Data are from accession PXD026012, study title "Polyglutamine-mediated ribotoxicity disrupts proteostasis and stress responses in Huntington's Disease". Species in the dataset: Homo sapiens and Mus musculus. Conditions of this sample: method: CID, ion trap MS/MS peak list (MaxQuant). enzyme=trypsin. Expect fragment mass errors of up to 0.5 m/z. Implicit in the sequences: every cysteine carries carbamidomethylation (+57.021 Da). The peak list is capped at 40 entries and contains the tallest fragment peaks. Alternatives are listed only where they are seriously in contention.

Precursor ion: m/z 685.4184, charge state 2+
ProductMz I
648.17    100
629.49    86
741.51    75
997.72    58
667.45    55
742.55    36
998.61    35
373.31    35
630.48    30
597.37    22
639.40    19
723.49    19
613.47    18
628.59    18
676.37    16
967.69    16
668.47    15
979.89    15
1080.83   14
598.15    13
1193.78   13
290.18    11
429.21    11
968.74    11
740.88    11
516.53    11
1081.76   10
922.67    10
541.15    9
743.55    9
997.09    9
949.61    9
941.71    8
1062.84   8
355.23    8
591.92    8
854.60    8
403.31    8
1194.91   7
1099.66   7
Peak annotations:
* 290.18 = y3 +LTG
* 403.31 = y4 +I
* 516.53 = y5 +I
* 629.49 = y6 +L
* 742.55 = y7 +I
* 997.72 = y10 +PGT
* 373.31 = b4
* 741.51 = b8
* 854.60 = b9 +L
* 967.69 = b10 +I
* 1080.83 = b11 +I
* 1193.78 = b12 +L
* 355.23 = b4-H2O
* 723.49 = b8-H2O
* 949.61 = b10-H2O
* 676.37 = parent-H2O 2+
* 630.48 = y6 13C
* 743.55 = y7 13C
* 968.74 = b10 13C
* 998.61 = y10 13C
* 1081.76 = b11 13C
* 1194.91 = b12 13C
Call: ASITPGTILIILTG, 0.99
Modified residues: none
Chemical formula: C63H112N14O19
Protein match: Large ribosomal subunit protein eL6 (RPL6, Q02878)
Protein's organism: Homo sapiens
Precursor neutral mass: 1368.822 Da
Cleavage: one end was not made by the enzyme